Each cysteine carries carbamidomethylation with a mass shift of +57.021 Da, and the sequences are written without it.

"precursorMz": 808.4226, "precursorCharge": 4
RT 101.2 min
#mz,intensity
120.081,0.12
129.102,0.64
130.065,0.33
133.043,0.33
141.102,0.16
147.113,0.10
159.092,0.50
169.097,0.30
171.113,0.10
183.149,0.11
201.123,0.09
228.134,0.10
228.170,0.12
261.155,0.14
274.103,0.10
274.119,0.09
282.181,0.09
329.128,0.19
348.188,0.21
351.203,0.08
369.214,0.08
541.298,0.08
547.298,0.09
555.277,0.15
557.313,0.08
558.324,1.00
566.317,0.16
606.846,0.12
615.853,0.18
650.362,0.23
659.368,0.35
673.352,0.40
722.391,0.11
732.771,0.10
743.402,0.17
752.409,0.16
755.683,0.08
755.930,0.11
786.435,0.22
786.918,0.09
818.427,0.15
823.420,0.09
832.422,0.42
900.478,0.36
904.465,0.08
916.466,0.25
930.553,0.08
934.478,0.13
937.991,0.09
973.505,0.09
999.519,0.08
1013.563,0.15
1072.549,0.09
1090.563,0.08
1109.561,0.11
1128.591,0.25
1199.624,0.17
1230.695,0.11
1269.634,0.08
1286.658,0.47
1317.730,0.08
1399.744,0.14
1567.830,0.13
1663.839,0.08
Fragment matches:
129.10	y1-H2O
133.04	imm C(cam)
141.10	int. PA-CO
147.11	y1
159.09	imm W
169.10	int. PA
171.11	int. IG
201.12	int. IS
228.13	int. LN
228.17	b2
261.16	y2
274.10	int. SAD
274.12	int. SW
282.18	int. PAI
329.13	int. CPA
348.19	y3
369.21	int. PAIS
541.30	y5-NH3
547.30	int. PGAHAI
555.28	int. PAISAD
557.31	b12-H2O(2+)
558.32	y5
566.32	b12(2+)
606.85	b13-H2O(2+)
615.85	b13(2+)
650.36	b14-H2O(2+)
659.37	b14(2+)
673.35	y6
743.40	b15-H2O(2+)
752.41	b15(2+)
786.44	y7
823.42	b16-H2O(2+)
832.42	b16(2+)
900.48	y8
916.47	b18(2+)
930.55	b10
1013.56	y9
1109.56	b22(2+)
1128.59	y10
1199.62	y11
1230.70	b13
1269.63	y12-NH3
1286.66	y12
1317.73	b14
1399.74	y13
1567.83	y15
1663.84	b16
Best match: KVPGAHAIGVNSVSWCPAISADLNLDPLSNK
Reliability: secure
PTMs: only the fixed ones
Theoretical neutral mass: 3229.6554 Da
Precursor mass error: +1.8 ppm
Matched intensity: 83%
Bond coverage: 19 of 30
From protein: Protein SEC13 homolog (LOC113505023, A0A7E5WRE9)
Position in protein: 145-175
Precursor neutral mass: 3229.661 Da
Stretches of unproven order: K1-V2, P3-V10, N11-S12, P17-A18, P27-L28

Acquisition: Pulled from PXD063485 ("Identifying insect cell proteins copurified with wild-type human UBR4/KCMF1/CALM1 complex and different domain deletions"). This sample is of Trichoplusia ni origin. Sample conditions: strain: High Five cells; material: purified recombinant human UBR4/KCMF1/CALM1 complex with copurified insect proteins; extract: HisTrap affinity and size-exclusion purification. Enzymatic digestion was performed using trypsin. Fragment spectra were generated by HCD and measured on Orbitrap Exploris 480.